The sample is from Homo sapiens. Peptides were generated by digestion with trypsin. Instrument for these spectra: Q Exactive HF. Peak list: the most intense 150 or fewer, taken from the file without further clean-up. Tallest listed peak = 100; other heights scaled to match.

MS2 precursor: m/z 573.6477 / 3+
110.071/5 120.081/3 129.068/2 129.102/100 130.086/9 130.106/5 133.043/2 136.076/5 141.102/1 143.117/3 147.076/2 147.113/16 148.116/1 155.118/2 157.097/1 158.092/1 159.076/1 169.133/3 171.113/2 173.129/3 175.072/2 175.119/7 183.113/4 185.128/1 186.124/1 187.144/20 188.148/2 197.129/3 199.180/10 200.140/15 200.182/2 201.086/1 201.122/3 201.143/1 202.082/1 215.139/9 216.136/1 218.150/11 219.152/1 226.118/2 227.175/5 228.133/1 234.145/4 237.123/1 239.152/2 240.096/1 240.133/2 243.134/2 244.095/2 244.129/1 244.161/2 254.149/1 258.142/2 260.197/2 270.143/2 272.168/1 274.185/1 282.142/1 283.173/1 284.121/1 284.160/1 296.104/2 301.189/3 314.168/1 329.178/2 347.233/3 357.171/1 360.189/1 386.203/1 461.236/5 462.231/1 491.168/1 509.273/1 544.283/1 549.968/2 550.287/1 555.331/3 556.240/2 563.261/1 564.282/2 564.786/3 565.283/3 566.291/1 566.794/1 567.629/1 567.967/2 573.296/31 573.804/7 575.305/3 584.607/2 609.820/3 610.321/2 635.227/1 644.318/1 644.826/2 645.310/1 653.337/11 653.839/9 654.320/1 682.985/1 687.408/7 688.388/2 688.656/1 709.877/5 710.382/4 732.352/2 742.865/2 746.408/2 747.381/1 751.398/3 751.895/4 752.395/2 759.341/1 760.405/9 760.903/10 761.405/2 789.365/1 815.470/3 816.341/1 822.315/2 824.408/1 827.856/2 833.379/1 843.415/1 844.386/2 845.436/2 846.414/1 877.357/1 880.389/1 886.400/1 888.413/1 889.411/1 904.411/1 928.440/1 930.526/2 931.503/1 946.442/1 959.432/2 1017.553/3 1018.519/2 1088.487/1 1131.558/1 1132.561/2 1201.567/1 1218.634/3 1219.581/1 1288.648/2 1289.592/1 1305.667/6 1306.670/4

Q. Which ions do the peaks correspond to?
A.
y(1)-H2O: 129.10
y(1)-NH3: 130.09
y(1)-H2O isotope: 130.11
y(1): 147.11
y(1) isotope: 148.12
b(2)-NH3: 183.11
b(2): 200.14
y(2)-NH3: 201.12
y(2): 218.15
y(2) isotope: 219.15
b(3)-H2O: 283.17
b(3)-NH3: 284.16
b(3): 301.19
b(8)-H2O 2+: 386.20
y(4): 461.24
y(15) 3+: 549.97
precursor-NH3 3+: 567.97
y(11) 2+: 609.82
y(11) 2+ isotope: 610.32
y(12)-NH3 2+: 644.83
y(12) 2+: 653.34
y(12) 2+ isotope: 653.84
y(6): 687.41
y(13) 2+: 709.88
y(13) 2+ isotope: 710.38
b(14) 2+: 751.40
y(14)-NH3 2+: 751.90
y(14)-NH3 2+ isotope: 752.40
y(14) 2+: 760.41
y(14) 2+ isotope: 760.90
y(14) 2+ 2nd isotope: 761.41
y(8): 930.53
y(9): 1017.55
y(11): 1218.63
y(12)-NH3: 1288.65
y(12): 1305.67
y(12) isotope: 1306.67

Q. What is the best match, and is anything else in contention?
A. AKTLSSNSDKLLNEAK
Confidence: almost certain, 99%